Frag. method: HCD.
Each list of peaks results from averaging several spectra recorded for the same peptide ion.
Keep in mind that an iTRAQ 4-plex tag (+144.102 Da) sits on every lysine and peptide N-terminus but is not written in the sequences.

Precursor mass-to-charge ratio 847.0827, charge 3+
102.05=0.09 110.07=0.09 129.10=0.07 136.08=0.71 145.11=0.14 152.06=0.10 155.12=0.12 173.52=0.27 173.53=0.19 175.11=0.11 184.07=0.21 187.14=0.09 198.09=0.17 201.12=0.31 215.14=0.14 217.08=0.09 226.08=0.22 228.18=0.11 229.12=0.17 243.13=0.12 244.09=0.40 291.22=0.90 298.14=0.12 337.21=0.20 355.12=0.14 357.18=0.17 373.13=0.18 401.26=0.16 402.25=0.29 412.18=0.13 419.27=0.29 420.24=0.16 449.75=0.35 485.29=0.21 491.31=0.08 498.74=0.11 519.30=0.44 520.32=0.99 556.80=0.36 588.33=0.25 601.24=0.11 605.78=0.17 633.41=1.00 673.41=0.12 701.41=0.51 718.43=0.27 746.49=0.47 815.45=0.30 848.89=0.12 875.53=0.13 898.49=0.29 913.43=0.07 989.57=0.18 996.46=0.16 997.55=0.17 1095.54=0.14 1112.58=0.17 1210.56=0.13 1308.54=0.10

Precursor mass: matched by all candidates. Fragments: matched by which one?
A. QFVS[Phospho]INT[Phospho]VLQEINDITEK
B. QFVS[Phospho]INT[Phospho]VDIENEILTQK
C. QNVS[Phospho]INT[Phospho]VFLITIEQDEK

B = QFVS[Phospho]INT[Phospho]VDIENEILTQK. Matched fragment ions of the b and y series: 4 for A, 11 for B and 1 for C.

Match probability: 0.99
Fragment matches:
633.41	y4
520.32	y3
291.22	y1
701.41	b5-H3PO4
746.49	y5
519.30	b3
244.09	int(EN)
201.12	int(DI-CO)
815.45	b6-H3PO4
419.27	y2
402.25	y2-NH3
588.33	b4-H3PO4
226.08	int(EN-H2O)
373.13	int(ENE)
989.57	y7
357.18	int(IEN)
229.12	int(DI)
401.26	y2-H2O
996.46	b7-H3PO4
420.24	b2
1095.54	b8-H3PO4
215.14	int(LT)
145.11	cleaved tag
355.12	int(ENE-H2O)
875.53	y6
1210.56	b9-H3PO4
243.13	int(IE)
1308.54	b9
102.05	imm(E)
187.14	int(LT-CO)
491.31	a3
913.43	b6